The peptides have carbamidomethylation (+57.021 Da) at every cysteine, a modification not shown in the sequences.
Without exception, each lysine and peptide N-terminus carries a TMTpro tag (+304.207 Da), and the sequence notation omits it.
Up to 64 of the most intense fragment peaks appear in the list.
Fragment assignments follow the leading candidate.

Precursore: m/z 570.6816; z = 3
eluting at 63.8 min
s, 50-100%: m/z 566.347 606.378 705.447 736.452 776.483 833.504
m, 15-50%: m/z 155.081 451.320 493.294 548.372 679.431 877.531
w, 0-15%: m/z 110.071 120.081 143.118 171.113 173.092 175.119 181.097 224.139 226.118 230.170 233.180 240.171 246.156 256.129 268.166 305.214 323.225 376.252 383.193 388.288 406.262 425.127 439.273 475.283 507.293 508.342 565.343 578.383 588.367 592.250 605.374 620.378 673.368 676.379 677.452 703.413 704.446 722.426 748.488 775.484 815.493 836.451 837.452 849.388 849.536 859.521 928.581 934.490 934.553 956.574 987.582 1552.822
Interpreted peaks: internal-VA-CO at 143.12, internal-PG at 155.08, internal-VA at 171.11, internal-AT at 173.09, internal-TPG at 256.13, internal-PGI at 268.17, intact tag at 305.21, internal-PGID at 383.19, b1 at 406.26, y1 at 451.32, b2-H2O at 475.28, b2 at 493.29, y2 at 566.35, a3 at 578.38, b3-H2O at 588.37, b3 at 606.38, a4 at 677.45, y3 at 679.43, b4 at 705.45, y4 at 736.45, a5 at 748.49, b5 at 776.48, y5-H2O at 815.49, y5 at 833.50, a6 at 849.54, b6-H2O at 859.52, b6 at 877.53, y6 at 934.55, b7-H2O at 956.57, y7-H2O at 987.58
Match: TSLVATPGIDK
Estimated confidence: 99%
Close rivals: none close
Modifications: only the fixed ones; Precursor error: +0.5 ppm; Cleavages seen: 10 of 10; Protein's organism: Rattus norvegicus; Neutral mass: 1709.023 Da

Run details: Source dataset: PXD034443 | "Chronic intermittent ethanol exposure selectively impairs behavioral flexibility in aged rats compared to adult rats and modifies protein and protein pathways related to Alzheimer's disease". Origin (species): Rattus norvegicus. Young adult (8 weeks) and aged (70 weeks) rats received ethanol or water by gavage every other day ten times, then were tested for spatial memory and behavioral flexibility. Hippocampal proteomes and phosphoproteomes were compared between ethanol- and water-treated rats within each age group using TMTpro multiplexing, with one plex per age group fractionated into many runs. Enzyme: trypsin. The instrument in this experiment was Q Exactive HF.